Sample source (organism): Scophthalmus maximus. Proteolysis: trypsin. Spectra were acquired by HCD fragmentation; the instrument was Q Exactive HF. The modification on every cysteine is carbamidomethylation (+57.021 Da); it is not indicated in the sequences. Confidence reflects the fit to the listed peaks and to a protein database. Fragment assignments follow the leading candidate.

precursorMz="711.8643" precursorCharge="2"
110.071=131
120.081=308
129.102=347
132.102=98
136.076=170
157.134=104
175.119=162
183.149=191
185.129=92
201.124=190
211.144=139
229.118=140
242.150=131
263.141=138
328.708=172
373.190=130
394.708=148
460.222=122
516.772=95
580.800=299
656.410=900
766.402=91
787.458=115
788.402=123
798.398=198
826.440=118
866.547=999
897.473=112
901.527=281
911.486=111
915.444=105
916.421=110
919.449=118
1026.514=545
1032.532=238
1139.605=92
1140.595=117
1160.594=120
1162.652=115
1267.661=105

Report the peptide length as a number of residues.
Its length is 11 residues.

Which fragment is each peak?
132.102 is y1 +L; 263.141 is y2 +M; 788.402 is b6; 394.708 is b6^2; 919.449 is b7 +M; 1032.532 is b8 +I; 516.772 is b8^2; 1160.594 is b9 +Q; 580.800 is b9^2; 373.190 is b3-18; 110.071 is imm(H); 120.081 is imm(F)

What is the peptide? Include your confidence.
KFDFIHMIQML
Certainty: 0.98
Other candidates: none

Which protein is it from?
Histamine N-methyltransferase (LOC118282524, A0A8D2ZLF9), residues 416 to 426; the same sequence is also encoded elsewhere (other genes: 2).

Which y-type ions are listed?
y1 and y2.

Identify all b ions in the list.
b6, b7, b8 and b9.

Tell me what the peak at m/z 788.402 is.
That peak, m/z 788.402, is b6: the first 6 residues (KFDFIH), charge 1+.